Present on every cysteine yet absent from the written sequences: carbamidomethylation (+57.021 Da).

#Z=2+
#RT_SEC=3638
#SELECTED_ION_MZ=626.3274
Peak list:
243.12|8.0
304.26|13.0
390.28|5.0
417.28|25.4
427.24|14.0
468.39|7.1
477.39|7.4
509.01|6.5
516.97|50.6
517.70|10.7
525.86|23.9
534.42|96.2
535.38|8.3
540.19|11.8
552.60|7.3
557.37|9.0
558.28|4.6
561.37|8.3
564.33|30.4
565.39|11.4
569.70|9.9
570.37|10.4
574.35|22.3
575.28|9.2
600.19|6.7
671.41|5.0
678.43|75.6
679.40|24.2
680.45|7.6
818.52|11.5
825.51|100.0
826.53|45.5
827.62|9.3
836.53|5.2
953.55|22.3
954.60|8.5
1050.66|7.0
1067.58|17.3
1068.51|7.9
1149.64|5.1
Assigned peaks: [(304.26, "y2"), (417.28, "y3"), (427.24, "b4"), (468.39, "y7-H2O++"), (477.39, "y7++"), (534.42, "y8++"), (557.37, "b5-NH3"), (564.33, "y4"), (565.39, "y4 isotope"), (569.70, "y9++"), (574.35, "b5"), (575.28, "b5 isotope"), (671.41, "b6-NH3"), (678.43, "y5"), (679.40, "y5 isotope"), (818.52, "b7-NH3"), (825.51, "y6"), (826.53, "y6 isotope"), (953.55, "y7"), (954.60, "y7 isotope"), (1050.66, "y8-NH3"), (1067.58, "y8"), (1068.51, "y8 isotope")]
Suggested sequence: LANQFNFIER
Probability: 99%
Modifications: none
Theoretical neutral mass: 1250.6408 Da
Mass error: -0.4 ppm
Intensity explained: 75%
Bonds covered: 8 of 9
Source protein: Dynein axonemal intermediate chain 1 (DNAI1, A0A8V0Y1Q2)
Location: 201-210
Neutral mass: 1250.640 Da

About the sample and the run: The biological source of the sample is Gallus gallus. Conditions of this sample: material: spermatozoa. Digestion of the proteins employed trypsin. Data were collected on LTQ Orbitrap Velos. The fragment scans are low resolution (about ±0.5 m/z).